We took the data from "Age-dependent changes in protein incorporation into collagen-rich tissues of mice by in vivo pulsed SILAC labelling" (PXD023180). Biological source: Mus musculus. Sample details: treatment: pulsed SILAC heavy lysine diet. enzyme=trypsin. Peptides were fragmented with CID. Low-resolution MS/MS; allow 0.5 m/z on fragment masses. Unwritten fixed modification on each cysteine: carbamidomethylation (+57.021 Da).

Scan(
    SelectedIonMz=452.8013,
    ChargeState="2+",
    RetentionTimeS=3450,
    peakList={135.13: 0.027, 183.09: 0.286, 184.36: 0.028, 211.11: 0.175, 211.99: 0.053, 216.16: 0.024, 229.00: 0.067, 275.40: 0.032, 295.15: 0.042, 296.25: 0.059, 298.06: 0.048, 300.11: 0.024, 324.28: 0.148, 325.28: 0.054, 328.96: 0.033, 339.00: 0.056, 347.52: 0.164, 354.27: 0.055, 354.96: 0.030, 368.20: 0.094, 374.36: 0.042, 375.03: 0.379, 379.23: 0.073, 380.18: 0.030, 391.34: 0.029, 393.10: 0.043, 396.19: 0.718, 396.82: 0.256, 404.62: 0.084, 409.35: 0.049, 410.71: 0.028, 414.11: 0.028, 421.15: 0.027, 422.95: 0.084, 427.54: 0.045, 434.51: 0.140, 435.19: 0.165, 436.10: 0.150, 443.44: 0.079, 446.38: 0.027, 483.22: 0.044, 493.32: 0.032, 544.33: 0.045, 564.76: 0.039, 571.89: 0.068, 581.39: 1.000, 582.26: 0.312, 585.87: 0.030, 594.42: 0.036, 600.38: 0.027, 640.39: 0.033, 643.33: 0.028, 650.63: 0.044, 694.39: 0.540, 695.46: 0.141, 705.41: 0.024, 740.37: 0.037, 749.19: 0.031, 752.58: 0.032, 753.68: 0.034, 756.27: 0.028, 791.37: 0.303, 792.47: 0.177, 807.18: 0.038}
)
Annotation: 300.11 y2, 581.39 y5, 694.39 y6, 791.37 y7, 211.11 b2, 324.28 b3, 752.58 b7, 135.13 y1-H2O, 183.09 a2, 296.25 a3, 396.19 y7++ or y3-NH3, 582.26 y5 13C, 695.46 y6 13C, 792.47 y7 13C
Interpretation: LPLPALFK(+6) (secure)
Modified residues: a heavy SILAC label on K8
Molecular formula: C40[13C]6H75N9O9
Calculated mass: 903.5889 Da
Error: -0.9 ppm
Bond coverage: 5 of 7
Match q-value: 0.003
Protein match: Alpha-2-antiplasmin (Serpinf2, Q61247)
Protein positions: 44-51
Species: Mus musculus
Order not fixed by the main ion series: P4-L6